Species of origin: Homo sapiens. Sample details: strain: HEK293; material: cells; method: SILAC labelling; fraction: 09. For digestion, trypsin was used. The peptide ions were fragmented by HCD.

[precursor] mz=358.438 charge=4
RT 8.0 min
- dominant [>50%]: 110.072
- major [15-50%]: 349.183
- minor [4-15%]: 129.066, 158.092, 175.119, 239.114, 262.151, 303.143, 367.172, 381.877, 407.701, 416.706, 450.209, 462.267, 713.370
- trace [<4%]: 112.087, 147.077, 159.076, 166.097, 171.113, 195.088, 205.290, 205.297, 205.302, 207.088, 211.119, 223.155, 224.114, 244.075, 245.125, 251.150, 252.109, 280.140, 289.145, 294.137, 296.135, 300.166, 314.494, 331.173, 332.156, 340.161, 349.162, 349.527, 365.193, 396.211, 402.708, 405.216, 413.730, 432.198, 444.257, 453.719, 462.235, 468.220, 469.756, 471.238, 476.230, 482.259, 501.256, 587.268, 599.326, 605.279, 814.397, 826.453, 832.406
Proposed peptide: HTGATHLNHLSSR - near certain, 99%
Chemical formula: C59H95N23O19; Explained intensity: 84%; Bond coverage: 11 of 12; Protein match: Kinesin-like protein KIF7 (KIF7, Q2M1P5); Position in protein: 204-216; Taxon: Homo sapiens; Order not fixed by the main ion series: H1-T2
Ions assigned: 175.119 [y(1)] | 262.151 [y(2)] | 349.183 [y(3)] | 462.267 [y(4)] | 599.326 [y(5)] | 300.166 [y(5)²⁺] | 713.370 [y(6)] | 826.453 [y(7)] | 413.730 [y(7)²⁺] | 482.259 [y(8)²⁺] | 239.114 [b(2)] | 296.135 [b(3)] | 367.172 [b(4)] | 468.220 [b(5)] | 605.279 [b(6)] | 303.143 [b(6)²⁺] | 832.406 [b(8)] | 416.706 [b(8)²⁺] | 158.092 [y(1)-NH3] | 245.125 [y(2)-NH3] | 331.173 [y(3)-H2O] | 332.156 [y(3)-NH3] | 444.257 [y(4)-H2O] | 405.216 [y(7)-NH3²⁺] | 349.162 [b(4)-H2O] | 450.209 [b(5)-H2O] | 587.268 [b(6)-H2O] | 294.137 [b(6)-H2O²⁺] | 814.397 [b(8)-H2O] | 407.701 [b(8)-H2O²⁺] | 476.230 [b(9)-H2O²⁺] | 211.119 [a(2)] | 129.066 [GA internal] | 159.076 [TG internal] | 223.155 [HL-CO internal] | 224.114 [NH-CO internal] | 251.150 [HL internal] | 252.109 [NH internal] | 365.193 [HLN internal] | 110.072 [Imm-H] | 112.087 [Imm-R-NH3]